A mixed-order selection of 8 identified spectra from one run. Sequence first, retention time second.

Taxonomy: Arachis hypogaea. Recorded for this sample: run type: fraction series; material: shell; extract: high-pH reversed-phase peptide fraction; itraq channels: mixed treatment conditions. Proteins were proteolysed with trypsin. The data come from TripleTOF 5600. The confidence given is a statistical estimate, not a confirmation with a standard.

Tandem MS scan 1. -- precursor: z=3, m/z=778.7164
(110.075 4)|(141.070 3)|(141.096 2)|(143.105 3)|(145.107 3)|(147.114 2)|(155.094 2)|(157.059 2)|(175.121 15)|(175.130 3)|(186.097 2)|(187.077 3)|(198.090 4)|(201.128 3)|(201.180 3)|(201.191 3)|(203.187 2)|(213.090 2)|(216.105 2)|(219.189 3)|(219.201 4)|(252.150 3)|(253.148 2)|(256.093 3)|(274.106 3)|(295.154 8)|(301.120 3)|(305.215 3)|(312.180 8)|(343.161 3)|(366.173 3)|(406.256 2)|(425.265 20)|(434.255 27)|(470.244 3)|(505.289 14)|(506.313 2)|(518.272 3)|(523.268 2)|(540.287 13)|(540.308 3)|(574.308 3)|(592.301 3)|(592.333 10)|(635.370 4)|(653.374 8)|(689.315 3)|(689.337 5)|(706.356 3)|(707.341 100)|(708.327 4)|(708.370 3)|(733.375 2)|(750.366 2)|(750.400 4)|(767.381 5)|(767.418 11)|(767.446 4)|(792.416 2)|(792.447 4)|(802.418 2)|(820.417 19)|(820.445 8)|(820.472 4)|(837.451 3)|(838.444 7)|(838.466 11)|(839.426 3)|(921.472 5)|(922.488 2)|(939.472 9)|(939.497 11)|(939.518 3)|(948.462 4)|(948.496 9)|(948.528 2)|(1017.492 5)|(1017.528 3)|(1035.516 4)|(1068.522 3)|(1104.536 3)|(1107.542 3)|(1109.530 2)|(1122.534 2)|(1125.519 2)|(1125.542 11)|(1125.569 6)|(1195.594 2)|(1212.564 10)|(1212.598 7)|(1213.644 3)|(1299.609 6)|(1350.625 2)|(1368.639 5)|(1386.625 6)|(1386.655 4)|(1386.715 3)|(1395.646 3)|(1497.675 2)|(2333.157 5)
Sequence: [iTRAQ8plex]-EASDLQSSSGETANIDIHR (99%)
Ion assignments:
- y1, 175.121
- y2, 312.180
- y3, 425.265
- y4, 540.287
- y5, 653.374
- y6, 767.418
- y7, 838.444
- y8, 939.497
- y9, 1068.522
- y10, 1125.569
- y11, 1212.598
- y12, 1299.609
- y13, 1386.655
- b1, 434.255
- b2, 505.289
- b3, 592.333
- b4, 707.341
- b5, 820.445
- b6, 948.496
- b7, 1035.516
- b11, 1395.646
- y2-NH3, 295.154
- y4-NH3, 523.268
- y5-H2O, 635.370
- y6-NH3, 750.400
- y8-H2O, 921.472
- y8-NH3, 922.488
- y10-H2O, 1107.542
- y13-H2O, 1368.639
- y14-NH3, 1497.675
- b3-H2O, 574.308
- b4-H2O, 689.337
- b5-H2O, 802.418
- b7-H2O, 1017.528
- b8-H2O, 1104.536
- a1, 406.256
- internal NID, 343.161
- cleaved tag, 305.215
Recorded at 11.2 min

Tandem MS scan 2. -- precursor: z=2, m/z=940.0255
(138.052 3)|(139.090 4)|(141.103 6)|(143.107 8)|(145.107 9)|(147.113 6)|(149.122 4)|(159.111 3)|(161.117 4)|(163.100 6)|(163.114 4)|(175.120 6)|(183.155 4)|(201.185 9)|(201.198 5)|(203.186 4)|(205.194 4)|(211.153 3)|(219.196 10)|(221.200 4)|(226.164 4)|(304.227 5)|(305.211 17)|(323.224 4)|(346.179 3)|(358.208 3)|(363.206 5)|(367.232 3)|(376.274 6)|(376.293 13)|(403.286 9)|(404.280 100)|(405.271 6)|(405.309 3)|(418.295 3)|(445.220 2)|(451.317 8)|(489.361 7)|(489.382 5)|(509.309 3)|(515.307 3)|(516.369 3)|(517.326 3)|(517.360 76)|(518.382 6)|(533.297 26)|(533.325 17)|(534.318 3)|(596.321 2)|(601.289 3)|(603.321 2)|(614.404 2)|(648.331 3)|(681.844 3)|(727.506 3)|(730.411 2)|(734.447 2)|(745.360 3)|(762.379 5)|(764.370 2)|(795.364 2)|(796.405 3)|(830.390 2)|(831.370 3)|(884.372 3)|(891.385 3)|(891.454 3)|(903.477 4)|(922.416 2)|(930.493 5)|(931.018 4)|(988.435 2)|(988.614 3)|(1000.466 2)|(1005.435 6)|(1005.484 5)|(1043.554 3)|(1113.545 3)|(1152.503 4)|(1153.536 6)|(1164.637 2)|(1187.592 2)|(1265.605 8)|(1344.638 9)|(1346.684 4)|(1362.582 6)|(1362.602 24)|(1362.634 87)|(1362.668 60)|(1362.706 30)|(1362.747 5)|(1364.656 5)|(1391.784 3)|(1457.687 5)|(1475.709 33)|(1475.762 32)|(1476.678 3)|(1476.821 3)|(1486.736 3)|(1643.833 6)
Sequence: [iTRAQ8plex]-VIPIFNENDAVSTR (99%)
Ion assignments:
- y1, 175.120
- y5, 533.297
- y6, 648.331
- y7, 762.379
- y11, 1265.605
- y12, 1362.668
- y12++, 681.844
- y13, 1475.762
- b1, 404.280
- b2, 517.360
- b4, 727.506
- b6, 988.614
- y3-NH3, 346.179
- y7-NH3, 745.360
- y9-NH3, 988.435
- y12-H2O, 1344.638
- a1, 376.293
- a2, 489.361
- precursor-H2O++, 931.018
- cleaved tag, 305.211
Recorded at 30.4 min

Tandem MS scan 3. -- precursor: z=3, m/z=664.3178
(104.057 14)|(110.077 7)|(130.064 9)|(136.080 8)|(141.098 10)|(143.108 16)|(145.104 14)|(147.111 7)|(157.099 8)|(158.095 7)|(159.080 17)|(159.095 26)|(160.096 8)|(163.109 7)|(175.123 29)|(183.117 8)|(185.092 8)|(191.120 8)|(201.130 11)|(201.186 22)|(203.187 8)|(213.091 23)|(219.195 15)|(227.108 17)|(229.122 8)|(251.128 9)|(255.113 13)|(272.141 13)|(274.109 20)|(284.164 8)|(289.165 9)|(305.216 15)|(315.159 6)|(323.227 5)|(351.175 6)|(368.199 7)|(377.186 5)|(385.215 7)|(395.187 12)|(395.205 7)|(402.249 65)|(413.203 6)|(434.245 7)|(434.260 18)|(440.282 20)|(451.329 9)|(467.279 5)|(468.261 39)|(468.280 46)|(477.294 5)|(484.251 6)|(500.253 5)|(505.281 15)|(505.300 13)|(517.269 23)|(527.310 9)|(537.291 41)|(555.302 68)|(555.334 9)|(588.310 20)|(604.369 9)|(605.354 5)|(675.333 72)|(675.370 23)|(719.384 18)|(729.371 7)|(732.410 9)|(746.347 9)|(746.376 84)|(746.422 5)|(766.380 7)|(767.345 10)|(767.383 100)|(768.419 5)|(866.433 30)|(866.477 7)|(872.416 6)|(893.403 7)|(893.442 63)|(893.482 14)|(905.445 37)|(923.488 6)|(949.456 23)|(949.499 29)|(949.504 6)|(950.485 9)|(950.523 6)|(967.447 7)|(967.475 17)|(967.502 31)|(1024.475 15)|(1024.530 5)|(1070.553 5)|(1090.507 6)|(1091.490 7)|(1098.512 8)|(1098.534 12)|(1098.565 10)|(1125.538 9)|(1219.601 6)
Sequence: [iTRAQ8plex]-YSPDVTMFASADLNR (99%)
Ion assignments:
- y2, 289.165
- y3, 402.249
- y4, 517.269
- y5, 588.310
- y6, 675.333
- y7, 746.376
- y8, 893.442
- y9, 1024.475
- y10, 1125.538
- b1, 468.280
- b2, 555.302
- b4, 767.383
- b6, 967.502
- b7, 1098.534
- y1-NH3, 158.095
- y3-NH3, 385.215
- y4-NH3, 500.253
- b2-H2O, 537.291
- b6-H2O, 949.499
- a1, 440.282
- a2, 527.310
- internal SP, 185.092
- internal PDVT, 413.203
Recorded at 30.9 min

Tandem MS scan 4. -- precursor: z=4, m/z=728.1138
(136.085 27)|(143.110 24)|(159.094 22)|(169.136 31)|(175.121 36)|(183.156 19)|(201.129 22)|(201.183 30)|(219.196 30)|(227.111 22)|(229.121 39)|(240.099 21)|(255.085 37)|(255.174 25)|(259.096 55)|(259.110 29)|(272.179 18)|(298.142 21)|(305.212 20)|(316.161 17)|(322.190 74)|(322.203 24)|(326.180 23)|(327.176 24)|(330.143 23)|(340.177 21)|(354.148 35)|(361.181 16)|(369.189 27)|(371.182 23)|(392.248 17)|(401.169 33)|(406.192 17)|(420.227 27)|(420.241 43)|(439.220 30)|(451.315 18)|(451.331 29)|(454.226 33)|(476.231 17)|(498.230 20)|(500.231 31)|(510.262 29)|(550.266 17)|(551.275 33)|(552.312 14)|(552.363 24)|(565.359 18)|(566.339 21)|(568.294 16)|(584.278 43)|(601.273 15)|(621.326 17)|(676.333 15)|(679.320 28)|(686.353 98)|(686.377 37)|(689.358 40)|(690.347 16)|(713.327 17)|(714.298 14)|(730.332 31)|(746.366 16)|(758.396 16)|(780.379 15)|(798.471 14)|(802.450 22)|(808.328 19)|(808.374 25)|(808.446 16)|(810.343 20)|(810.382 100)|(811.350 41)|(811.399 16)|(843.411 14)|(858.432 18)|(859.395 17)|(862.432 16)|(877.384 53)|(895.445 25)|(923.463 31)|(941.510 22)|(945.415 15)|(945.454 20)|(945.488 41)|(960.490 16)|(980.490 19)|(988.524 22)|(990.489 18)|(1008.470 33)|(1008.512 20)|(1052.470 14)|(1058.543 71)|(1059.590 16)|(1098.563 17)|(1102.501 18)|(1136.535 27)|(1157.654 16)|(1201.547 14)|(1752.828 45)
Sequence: [iTRAQ8plex]-DMQESIQQNLNFVLSTAPIWDR (99%)
Ion assignments:
- y1, 175.121
- y3, 476.231
- y5, 686.353
- y7, 858.432
- y8, 945.488
- y9, 1058.543
- y10, 1157.654
- b1, 420.241
- b2, 551.275
- b3, 679.320
- b4, 808.374
- b6, 1008.512
- b7, 1136.535
- b12, 1752.828
- b5-H2O, 877.384
- b6-H2O, 990.489
- a1, 392.248
- a4, 780.379
- a6, 980.490
- internal NFV, 361.181
- immonium W, 159.094
- cleaved tag, 305.212
Recorded at 58.5 min

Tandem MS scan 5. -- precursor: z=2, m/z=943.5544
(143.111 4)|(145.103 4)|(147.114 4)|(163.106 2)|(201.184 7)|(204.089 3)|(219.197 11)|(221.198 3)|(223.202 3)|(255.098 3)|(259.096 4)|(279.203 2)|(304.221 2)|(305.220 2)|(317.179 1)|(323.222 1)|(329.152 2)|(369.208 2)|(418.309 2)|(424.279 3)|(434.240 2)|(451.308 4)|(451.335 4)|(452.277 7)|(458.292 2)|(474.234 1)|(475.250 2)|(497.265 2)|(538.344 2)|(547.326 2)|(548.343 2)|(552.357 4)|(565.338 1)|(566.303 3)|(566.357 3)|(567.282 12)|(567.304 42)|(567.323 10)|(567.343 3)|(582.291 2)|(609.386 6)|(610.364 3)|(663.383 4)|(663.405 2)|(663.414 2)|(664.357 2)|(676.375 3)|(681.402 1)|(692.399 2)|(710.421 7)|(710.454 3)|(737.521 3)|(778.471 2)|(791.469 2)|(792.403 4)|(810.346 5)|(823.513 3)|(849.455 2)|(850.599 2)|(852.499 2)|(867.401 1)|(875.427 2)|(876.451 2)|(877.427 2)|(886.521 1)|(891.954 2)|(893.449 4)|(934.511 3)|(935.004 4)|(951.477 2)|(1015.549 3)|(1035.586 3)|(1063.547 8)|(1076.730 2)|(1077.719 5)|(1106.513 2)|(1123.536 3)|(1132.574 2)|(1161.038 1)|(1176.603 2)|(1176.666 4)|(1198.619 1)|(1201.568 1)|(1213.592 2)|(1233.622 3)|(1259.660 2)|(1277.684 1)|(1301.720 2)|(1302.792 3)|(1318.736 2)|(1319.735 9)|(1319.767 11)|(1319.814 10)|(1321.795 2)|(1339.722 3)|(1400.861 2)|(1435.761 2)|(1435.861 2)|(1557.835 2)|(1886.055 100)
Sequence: [iTRAQ8plex]-FDPQTGLLTGTK[iTRAQ8plex] (99%)
Ion assignments:
- y1, 451.308
- y2, 552.357
- y3, 609.386
- y4, 710.421
- y5, 823.513
- y10, 1319.767
- b1, 452.277
- b2, 567.304
- b3, 664.357
- b4, 792.403
- b5, 893.449
- b7, 1063.547
- b8, 1176.666
- b9, 1277.684
- b11, 1435.761
- b5-NH3, 876.451
- b9-H2O, 1259.660
- a1, 424.279
- internal PQTGL, 497.265
Recorded at 23.1 min

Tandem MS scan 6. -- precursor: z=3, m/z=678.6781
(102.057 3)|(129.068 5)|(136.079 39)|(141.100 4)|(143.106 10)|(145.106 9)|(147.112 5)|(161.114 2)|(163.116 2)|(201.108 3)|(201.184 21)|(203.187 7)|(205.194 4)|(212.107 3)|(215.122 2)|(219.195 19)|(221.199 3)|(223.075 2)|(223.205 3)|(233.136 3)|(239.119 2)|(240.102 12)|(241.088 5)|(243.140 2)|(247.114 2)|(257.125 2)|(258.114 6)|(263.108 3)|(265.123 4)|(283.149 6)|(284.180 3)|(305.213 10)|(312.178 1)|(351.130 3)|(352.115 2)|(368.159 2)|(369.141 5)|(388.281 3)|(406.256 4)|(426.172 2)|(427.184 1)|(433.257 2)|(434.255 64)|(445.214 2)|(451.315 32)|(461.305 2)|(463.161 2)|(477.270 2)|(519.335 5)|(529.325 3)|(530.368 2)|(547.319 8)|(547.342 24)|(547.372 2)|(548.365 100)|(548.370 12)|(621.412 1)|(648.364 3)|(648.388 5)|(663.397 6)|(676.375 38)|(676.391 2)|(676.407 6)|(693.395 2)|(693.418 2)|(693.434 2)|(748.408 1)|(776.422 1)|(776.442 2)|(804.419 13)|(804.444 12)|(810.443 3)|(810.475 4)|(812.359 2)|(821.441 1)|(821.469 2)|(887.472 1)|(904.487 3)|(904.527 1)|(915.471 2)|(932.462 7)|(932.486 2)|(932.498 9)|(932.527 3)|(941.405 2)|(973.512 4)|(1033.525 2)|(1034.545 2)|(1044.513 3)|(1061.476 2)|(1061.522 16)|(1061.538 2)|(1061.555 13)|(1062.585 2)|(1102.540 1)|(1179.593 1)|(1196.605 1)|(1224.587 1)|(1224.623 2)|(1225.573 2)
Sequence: [iTRAQ8plex]-ELEQQEYFDPK[iTRAQ8plex] (99%)
Ion assignments:
- y1, 451.315
- y2, 548.370
- y3, 663.397
- y4, 810.475
- y5, 973.512
- b1, 434.255
- b2, 547.342
- b3, 676.375
- b4, 804.444
- b5, 932.498
- b6, 1061.538
- b7, 1224.587
- b2-H2O, 529.325
- b5-NH3, 915.471
- b6-NH3, 1044.513
- a1, 406.256
- a2, 519.335
- a3, 648.388
- a4, 776.442
- a7, 1196.605
- cleaved tag, 305.213
Recorded at 18.9 min

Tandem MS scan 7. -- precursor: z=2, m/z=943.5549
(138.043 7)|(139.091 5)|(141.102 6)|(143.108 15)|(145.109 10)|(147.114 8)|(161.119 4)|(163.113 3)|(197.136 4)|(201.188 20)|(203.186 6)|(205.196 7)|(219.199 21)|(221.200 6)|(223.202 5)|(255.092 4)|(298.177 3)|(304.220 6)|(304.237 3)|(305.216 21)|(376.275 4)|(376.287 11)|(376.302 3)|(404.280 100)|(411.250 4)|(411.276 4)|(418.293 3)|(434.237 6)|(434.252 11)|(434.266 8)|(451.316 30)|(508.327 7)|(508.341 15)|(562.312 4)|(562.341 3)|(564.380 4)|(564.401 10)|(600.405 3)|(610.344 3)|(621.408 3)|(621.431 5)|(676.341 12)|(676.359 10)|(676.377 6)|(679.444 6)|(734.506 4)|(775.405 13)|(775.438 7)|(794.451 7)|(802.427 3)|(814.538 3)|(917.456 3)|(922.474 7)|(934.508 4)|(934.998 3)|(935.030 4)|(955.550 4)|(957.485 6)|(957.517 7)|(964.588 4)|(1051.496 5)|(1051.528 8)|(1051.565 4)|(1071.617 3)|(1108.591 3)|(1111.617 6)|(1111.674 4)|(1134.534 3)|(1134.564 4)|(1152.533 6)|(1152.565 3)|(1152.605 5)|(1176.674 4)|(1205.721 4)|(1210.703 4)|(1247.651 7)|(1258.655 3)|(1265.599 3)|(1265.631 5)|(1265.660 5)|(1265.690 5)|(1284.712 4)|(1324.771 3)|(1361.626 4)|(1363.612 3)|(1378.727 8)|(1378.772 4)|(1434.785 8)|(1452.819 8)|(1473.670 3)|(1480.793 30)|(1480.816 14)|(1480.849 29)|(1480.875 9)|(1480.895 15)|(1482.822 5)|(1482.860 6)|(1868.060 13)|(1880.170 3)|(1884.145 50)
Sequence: [iTRAQ8plex]-EQNVFETLIGK[iTRAQ8plex] (99%)
Ion assignments:
- y1, 451.316
- y2, 508.341
- y3, 621.431
- y4, 734.506
- y6, 964.588
- y7, 1111.674
- y9, 1324.771
- y10, 1452.819
- b1, 434.252
- b2, 562.312
- b3, 676.359
- b4, 775.438
- b6, 1051.528
- b7, 1152.565
- b8, 1265.660
- b9, 1378.772
- b7-H2O, 1134.564
- b8-H2O, 1247.651
- precursor-NH3++, 935.030
Recorded at 38.2 min

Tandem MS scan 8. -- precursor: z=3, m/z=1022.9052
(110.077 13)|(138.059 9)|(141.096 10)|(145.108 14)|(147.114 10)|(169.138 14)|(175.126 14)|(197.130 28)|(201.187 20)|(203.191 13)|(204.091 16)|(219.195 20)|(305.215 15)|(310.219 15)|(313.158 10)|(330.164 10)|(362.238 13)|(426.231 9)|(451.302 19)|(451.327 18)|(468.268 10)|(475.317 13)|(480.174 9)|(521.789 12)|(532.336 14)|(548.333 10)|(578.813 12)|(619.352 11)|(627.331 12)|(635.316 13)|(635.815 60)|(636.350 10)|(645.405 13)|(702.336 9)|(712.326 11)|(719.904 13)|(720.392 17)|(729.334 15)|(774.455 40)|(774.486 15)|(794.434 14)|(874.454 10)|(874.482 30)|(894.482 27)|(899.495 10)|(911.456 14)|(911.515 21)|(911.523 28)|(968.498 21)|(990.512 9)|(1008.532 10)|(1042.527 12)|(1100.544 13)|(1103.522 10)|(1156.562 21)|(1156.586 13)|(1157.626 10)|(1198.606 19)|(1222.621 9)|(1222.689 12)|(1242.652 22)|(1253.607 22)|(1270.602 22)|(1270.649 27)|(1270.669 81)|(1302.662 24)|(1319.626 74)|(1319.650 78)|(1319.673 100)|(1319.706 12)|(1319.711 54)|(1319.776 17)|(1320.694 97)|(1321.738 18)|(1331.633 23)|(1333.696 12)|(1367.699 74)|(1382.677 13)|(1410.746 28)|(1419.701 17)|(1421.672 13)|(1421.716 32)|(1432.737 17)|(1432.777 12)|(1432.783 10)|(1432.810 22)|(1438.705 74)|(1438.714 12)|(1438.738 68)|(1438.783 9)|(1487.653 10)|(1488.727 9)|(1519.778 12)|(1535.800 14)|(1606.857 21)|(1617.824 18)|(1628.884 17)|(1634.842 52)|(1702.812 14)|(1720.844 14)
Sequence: [iTRAQ8plex]-GLGLEHMNNPAPVIPSQLTSSILMSR (99%)
Ion assignments:
- y5, 619.352
- y8, 894.482
- y12, 1319.706
- y13, 1432.783
- y15, 1628.884
- b1, 362.238
- b2, 475.317
- b3, 532.336
- b5, 774.455
- b6, 911.523
- b7++, 521.789
- b8, 1156.586
- b8++, 578.813
- b9, 1270.649
- b10, 1367.699
- b11, 1438.738
- b12, 1535.800
- b13, 1634.842
- b14++, 874.482
- y9-NH3, 990.512
- y12-NH3, 1302.662
- b9-NH3, 1253.607
- b11-NH3, 1421.716
- b13-NH3, 1617.824
- a9, 1242.652
- a11, 1410.746
- a13, 1606.857
- internal IPSQ, 426.231
- cleaved tag, 305.215
Recorded at 42.0 min